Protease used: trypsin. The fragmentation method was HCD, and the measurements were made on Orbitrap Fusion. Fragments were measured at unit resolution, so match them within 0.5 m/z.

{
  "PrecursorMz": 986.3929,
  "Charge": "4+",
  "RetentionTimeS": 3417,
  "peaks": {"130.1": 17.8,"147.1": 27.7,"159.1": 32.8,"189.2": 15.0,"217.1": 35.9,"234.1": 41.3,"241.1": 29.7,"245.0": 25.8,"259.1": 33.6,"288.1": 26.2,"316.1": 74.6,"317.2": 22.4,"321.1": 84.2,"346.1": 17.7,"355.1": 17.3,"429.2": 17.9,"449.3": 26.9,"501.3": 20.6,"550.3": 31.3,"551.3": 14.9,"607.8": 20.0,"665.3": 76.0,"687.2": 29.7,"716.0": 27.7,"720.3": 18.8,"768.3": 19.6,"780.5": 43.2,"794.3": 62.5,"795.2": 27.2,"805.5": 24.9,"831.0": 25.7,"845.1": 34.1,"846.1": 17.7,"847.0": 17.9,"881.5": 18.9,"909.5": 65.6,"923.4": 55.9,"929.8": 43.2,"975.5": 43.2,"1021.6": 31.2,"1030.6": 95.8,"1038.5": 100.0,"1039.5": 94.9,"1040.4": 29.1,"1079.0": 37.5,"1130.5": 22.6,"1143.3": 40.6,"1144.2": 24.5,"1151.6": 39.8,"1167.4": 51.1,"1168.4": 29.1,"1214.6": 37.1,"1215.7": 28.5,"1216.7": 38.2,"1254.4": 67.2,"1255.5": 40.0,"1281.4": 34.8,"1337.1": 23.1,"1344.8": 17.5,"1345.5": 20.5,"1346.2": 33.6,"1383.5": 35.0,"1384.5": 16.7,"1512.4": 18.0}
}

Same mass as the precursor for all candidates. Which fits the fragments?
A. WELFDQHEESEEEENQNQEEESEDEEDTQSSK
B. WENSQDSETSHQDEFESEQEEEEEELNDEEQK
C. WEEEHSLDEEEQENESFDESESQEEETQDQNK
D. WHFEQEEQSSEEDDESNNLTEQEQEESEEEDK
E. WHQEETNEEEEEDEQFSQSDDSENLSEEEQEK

A fits best. Matched b and y ion counts: 24 for A, 5 for B, 2 for C, 7 for D and 2 for E.

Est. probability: 99%
Explained peaks:
* 130.1 = y1-NH3
* 147.1 = y1
* 159.1 = imm. W
* 234.1 = y2
* 288.1 = a2
* 316.1 = b2
* 321.1 = y3
* 346.1 = b5++
* 429.2 = b3
* 449.3 = y4
* 550.3 = y5
* 551.3 = y5 iso1
* 607.8 = b9++
* 665.3 = y6
* 716.0 = b11++
* 780.5 = b12++
* 794.3 = y7
* 795.2 = y7 iso1
* 845.1 = b13++
* 909.5 = b14++
* 923.4 = y8
* 1021.6 = b16-H2O++
* 1030.6 = b16++
* 1038.5 = y9
* 1151.6 = b18++
* 1167.4 = y10
* 1168.4 = y10 iso1
* 1254.4 = y11
* 1255.5 = y11 iso1
* 1345.5 = b21++
* 1383.5 = y12
* 1384.5 = y12 iso1
* 1512.4 = y13